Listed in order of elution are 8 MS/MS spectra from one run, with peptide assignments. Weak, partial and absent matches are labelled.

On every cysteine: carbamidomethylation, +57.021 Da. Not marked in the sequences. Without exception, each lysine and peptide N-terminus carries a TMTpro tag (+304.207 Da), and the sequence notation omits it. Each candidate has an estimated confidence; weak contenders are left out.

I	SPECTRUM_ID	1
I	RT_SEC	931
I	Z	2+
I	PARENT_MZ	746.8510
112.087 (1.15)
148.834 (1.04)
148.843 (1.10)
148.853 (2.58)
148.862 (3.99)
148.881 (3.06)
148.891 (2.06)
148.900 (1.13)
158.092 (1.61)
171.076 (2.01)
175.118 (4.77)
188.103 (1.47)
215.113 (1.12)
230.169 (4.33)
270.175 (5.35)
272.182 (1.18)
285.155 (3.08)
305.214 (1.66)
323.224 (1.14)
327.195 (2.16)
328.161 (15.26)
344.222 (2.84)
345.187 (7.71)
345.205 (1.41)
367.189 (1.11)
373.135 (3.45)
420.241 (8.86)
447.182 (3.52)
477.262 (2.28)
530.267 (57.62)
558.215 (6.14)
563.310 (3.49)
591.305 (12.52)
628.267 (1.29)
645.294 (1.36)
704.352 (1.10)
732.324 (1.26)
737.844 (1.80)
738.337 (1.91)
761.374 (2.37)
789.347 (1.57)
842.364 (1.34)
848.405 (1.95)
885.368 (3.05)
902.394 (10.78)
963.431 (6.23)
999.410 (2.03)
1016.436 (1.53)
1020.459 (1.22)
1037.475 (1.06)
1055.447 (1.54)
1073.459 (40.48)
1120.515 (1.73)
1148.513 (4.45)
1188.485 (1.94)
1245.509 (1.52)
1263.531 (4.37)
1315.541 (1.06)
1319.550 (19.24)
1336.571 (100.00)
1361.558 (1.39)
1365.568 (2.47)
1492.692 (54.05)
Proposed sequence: no peptide assigned
Measured neutral mass: 1491.687 Da

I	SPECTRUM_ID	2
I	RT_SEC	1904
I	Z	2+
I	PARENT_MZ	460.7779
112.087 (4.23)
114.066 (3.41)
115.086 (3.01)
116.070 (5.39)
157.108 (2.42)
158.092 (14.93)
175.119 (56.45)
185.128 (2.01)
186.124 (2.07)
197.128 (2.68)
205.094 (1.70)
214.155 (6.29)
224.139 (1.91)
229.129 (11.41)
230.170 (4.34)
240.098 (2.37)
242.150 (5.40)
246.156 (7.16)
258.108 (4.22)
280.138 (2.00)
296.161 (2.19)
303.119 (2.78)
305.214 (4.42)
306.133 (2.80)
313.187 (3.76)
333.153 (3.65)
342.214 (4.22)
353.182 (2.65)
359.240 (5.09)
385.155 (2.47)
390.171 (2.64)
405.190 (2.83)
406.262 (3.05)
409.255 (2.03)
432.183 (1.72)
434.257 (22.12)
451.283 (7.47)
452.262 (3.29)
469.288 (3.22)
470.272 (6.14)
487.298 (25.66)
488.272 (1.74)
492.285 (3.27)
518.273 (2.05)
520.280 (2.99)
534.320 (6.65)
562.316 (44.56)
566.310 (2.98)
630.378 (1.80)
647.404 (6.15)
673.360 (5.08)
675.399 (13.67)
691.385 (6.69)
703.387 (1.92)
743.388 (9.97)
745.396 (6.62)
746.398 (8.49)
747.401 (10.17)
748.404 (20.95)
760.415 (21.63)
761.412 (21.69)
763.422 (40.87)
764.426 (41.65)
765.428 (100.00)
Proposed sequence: unidentified
Measured neutral mass: 919.541 Da

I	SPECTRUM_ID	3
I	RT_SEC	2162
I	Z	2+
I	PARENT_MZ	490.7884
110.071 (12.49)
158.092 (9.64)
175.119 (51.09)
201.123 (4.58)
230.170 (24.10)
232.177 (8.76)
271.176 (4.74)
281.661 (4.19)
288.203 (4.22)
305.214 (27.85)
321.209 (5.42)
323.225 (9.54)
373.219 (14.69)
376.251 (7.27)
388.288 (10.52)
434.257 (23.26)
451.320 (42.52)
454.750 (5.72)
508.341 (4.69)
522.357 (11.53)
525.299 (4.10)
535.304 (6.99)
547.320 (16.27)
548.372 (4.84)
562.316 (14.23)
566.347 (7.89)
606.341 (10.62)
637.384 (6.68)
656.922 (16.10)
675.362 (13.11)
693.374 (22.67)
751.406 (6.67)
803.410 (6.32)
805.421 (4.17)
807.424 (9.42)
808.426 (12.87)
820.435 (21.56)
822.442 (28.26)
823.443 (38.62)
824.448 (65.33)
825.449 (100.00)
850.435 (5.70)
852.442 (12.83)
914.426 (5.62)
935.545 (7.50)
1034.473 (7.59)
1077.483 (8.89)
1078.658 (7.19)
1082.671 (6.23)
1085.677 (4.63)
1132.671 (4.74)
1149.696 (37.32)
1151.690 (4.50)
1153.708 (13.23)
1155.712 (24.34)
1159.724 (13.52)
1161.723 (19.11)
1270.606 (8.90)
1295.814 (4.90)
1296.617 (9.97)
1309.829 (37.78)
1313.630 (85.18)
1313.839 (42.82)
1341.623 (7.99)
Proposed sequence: no confident match
Measured neutral mass: 979.562 Da

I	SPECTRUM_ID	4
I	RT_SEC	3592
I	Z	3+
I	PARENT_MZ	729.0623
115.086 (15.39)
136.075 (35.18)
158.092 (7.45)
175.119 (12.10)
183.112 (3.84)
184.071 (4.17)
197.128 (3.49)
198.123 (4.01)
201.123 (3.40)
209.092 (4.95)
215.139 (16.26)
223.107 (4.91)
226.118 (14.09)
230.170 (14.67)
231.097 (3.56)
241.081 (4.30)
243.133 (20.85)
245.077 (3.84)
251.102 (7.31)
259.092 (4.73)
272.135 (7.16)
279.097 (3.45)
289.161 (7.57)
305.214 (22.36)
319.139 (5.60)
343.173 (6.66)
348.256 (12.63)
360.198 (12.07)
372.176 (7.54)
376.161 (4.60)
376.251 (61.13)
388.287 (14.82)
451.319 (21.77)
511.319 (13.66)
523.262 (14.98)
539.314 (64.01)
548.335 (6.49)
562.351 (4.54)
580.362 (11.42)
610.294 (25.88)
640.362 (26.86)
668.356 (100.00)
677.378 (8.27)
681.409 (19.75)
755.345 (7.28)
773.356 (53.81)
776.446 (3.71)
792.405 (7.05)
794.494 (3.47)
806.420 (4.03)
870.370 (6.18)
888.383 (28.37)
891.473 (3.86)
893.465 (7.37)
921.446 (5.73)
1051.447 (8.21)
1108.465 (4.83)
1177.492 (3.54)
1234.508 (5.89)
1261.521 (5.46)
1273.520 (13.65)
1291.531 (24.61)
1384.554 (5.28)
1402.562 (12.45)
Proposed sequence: no peptide assigned
Measured neutral mass: 2184.165 Da

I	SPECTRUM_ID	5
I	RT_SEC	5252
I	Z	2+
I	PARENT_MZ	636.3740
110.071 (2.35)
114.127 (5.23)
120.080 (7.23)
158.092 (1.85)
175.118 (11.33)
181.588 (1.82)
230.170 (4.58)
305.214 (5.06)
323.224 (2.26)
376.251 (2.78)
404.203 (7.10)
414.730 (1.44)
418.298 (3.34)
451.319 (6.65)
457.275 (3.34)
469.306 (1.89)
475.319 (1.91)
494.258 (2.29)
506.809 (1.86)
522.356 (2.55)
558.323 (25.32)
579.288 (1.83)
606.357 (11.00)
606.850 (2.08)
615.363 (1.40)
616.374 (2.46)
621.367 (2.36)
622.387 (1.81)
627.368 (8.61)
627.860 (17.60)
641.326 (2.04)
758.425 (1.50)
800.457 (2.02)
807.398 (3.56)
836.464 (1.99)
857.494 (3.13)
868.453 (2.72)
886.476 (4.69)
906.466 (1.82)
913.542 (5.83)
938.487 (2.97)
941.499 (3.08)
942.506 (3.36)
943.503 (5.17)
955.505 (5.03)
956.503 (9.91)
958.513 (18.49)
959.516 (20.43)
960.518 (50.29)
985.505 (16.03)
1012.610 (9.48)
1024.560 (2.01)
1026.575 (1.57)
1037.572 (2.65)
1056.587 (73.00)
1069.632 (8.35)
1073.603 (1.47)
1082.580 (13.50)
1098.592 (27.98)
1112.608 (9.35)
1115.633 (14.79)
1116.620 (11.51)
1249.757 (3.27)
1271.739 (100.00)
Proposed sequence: unassigned
Measured neutral mass: 1270.733 Da

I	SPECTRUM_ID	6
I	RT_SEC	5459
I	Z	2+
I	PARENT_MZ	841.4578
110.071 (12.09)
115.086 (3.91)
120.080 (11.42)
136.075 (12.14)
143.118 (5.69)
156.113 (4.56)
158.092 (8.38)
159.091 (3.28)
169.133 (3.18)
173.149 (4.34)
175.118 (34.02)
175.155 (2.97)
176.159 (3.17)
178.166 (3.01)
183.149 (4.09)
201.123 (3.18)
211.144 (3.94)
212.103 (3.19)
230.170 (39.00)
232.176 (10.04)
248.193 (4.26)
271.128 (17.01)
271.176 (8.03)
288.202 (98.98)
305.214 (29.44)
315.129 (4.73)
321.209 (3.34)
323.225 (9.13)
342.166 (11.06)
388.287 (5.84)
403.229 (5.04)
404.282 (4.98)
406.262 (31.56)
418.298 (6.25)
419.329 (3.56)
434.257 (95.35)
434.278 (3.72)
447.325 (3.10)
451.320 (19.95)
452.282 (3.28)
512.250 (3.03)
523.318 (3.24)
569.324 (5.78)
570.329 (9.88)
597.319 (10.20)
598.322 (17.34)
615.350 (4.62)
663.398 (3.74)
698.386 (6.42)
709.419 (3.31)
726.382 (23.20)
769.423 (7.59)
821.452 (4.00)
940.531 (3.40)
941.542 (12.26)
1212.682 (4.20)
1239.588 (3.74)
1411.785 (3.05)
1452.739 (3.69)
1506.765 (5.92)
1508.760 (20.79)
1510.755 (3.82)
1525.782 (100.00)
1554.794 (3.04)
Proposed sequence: unknown
Measured neutral mass: 1680.901 Da

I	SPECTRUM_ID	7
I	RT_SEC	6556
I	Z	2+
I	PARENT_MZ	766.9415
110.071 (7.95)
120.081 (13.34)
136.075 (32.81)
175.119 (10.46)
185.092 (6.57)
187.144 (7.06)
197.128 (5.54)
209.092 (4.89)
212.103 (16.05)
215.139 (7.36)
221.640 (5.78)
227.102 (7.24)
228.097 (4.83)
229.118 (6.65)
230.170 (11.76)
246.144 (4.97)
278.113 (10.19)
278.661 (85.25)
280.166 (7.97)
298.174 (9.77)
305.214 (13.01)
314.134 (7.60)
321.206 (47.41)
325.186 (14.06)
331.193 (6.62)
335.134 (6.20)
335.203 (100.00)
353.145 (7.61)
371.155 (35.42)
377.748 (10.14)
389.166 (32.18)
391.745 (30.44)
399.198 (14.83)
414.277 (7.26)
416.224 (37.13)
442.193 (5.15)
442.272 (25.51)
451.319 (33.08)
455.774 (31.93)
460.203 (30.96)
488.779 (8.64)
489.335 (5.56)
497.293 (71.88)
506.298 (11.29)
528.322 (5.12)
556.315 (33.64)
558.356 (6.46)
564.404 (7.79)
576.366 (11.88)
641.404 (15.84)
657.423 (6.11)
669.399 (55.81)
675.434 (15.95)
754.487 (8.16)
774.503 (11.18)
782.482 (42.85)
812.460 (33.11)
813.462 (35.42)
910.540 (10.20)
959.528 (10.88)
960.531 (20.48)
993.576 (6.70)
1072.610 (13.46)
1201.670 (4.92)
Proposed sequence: HNLLQTLYNI - fairly confident
Elemental formula: C64[13C]7H114N16[15N]2O19 | Measured neutral mass: 1531.868 Da
Labelled peaks: 110.071 -> immonium H | 136.075 -> immonium Y | 229.118 -> y2-NH3 | 246.144 -> y2 | 305.214 -> tag ion | 414.277 -> a1 | 442.272 -> b1 | 455.774 -> b5^2 | 497.293 -> b6-H2O^2 | 506.298 -> b6^2 | 528.322 -> a2 | 556.315 -> b2 | 641.404 -> a3 | 669.399 -> b3 | 754.487 -> a4 | 782.482 -> b4 | 910.540 -> b5 | 960.531 -> y8-NH3 | 993.576 -> b6-H2O

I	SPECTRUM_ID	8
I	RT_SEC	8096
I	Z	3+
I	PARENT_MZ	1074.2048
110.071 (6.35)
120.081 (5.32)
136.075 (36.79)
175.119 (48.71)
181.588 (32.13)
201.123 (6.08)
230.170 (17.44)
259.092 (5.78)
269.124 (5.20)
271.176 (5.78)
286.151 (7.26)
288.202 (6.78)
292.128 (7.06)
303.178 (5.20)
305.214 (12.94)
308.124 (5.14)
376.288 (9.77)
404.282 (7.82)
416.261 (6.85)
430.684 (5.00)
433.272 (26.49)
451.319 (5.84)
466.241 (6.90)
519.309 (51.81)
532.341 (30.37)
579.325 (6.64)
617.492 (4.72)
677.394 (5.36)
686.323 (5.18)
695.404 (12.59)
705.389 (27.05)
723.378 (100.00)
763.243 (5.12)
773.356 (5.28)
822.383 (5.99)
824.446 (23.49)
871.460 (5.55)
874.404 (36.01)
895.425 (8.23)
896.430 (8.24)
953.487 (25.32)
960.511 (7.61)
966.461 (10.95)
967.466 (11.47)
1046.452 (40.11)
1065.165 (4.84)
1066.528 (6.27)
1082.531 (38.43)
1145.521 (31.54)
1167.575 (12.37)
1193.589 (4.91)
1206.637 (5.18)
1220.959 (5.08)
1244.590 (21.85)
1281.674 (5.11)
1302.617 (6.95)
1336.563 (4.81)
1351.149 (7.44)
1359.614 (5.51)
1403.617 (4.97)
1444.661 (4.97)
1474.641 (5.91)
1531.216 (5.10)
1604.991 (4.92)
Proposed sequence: unassigned
Measured neutral mass: 3219.593 Da

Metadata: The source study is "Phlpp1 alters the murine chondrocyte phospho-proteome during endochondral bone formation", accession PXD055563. Organism of origin: Mus musculus. Enzymatic digestion was performed using trypsin. MS used: Orbitrap Fusion Lumos.